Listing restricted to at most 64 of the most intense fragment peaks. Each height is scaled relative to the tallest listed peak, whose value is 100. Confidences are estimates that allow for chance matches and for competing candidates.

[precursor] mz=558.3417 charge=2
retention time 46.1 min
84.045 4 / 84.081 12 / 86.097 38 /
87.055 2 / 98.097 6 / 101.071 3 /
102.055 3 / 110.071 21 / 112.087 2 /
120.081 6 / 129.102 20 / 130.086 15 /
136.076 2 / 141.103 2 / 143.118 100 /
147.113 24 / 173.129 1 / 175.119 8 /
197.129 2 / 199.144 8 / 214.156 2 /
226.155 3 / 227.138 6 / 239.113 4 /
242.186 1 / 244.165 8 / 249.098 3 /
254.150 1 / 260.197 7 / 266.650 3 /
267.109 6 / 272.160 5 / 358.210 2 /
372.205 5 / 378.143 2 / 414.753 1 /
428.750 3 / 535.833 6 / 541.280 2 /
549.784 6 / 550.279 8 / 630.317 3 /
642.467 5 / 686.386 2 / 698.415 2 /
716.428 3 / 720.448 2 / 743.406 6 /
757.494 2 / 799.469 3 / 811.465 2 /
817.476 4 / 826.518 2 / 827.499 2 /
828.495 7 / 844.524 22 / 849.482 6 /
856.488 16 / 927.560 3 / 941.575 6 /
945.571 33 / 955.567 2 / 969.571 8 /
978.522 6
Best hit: (cam)-ITSDRLLIK (likely, 75%); else other (unlikely, 25%)
Measured neutral mass: 1114.669 Da
Ions assigned: 84.081 [K-NH3 immonium] | 86.097 [L/I immonium] | 112.087 [R-NH3 immonium] | 129.102 [y1-H2O] | 130.086 [y1-NH3] | 143.118 [a1] | 147.113 [y1] | 242.186 [y2-H2O] | 244.165 [a2] | 254.150 [b2-H2O] | 260.197 [y2] | 272.160 [b2] | 372.205 [b6++] | 428.750 [b7++] | 630.317 [b5] | 642.467 [y5] | 743.406 [b6] | 757.494 [y6] | 826.518 [y7-H2O] | 827.499 [y7-NH3] | 828.495 [a7] | 844.524 [y7] | 856.488 [b7] | 927.560 [y8-H2O] | 941.575 [a8] | 945.571 [y8] | 969.571 [b8]

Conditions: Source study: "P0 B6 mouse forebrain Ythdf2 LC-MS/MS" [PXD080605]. Sample from Mus musculus. Sample conditions: strain: C57BL/6; material: forebrain; time: postnatal day 0; genotype: Mettl14 conditional knockout (Nestin-Cre); treatment: Ythdf2 antibody pull-down; extract: co-immunoprecipitation, in-gel digest. Enzyme used for proteolysis: trypsin. Acquired on Q Exactive Plus with HCD.